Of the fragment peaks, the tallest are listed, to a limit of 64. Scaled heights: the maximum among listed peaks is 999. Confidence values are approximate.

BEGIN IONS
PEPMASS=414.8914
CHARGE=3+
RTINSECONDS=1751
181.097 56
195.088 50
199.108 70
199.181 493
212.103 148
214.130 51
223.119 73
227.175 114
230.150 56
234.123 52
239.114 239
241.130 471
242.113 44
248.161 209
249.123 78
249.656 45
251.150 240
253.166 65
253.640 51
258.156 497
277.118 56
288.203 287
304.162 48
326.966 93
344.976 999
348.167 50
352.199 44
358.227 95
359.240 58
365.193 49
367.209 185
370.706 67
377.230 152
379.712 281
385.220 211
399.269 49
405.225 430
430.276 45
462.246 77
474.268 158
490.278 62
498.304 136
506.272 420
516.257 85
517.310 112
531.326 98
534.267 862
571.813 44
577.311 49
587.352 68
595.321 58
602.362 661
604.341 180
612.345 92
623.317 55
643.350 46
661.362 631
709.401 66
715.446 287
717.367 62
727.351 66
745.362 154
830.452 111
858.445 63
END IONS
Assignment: TRFEPNLHTK - almost certain
Modifications: none
Molecular formula: C55H87N17O16
Monoisotopic mass: 1241.6517 Da
Precursor error: +0.6 ppm
Backbone bonds with an ion: 7 of 9
From protein: Large ribosomal subunit protein bL28 (rpmB, Q93SU8)
Residues: 27-36
Organism: Chlorobaculum tepidum
Neutral mass: 1241.652 Da
Assignments:
y2-H2O	230.15
b2-NH3	241.13
y2	248.16
y4(2+)	249.66
b2	258.16
internal LHT	352.20
internal NLH	365.19
y3-H2O	367.21
a3	377.23
y3	385.22
b3	405.23
internal PNLH	462.25
y4	498.30
a4	506.27
b4-H2O	516.26
b4	534.27
y5-NH3	595.32
y5	612.35
y6	709.40
a6	717.37
b6-H2O	727.35
b6	745.36
a7	830.45
b7	858.45

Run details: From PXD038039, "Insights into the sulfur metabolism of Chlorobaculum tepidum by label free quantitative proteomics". The sample comes from Chlorobaculum tepidum TLS. The sample: material: extracellular sulfur globules; time: 40 hours post incubation. Cleavage enzyme: trypsin. The spectra were recorded with HCD fragmentation.